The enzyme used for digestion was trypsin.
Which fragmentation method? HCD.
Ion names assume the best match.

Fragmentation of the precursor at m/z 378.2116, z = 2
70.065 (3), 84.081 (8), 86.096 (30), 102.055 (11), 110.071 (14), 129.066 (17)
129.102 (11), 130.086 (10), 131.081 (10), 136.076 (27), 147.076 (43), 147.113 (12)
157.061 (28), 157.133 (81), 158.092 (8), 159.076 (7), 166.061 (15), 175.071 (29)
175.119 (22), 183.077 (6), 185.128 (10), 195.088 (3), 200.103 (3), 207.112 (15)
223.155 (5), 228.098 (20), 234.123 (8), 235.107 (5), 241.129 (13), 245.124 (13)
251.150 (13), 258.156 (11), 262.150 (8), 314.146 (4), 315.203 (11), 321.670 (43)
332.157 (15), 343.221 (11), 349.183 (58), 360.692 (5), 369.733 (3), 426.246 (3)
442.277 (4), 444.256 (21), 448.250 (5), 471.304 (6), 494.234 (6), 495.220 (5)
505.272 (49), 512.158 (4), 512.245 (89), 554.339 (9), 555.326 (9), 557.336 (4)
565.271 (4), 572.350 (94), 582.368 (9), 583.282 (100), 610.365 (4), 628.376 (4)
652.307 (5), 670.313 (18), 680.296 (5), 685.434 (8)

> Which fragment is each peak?
86.096: imm. L/I
110.071: imm. H
158.092: y1-NH3
175.119: y1
223.155: a2
245.124: y2-NH3
251.150: b2
262.150: y2
321.670: y6^2
332.157: y3-NH3
349.183: y3
448.250: y4
505.272: y5

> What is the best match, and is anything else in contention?
IHGVSSR (firm)

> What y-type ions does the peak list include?
y1, y2, y3, y4, y5 and y6.

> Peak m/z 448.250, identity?
m/z: 448.250 | Ion: y4 | Description: the last 4 residues (VSSR), charge 1+

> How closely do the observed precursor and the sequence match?
Since the calculated m/z is 378.2116, the error works out to +0.1 ppm.

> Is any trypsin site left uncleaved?
Missed cleavages: none.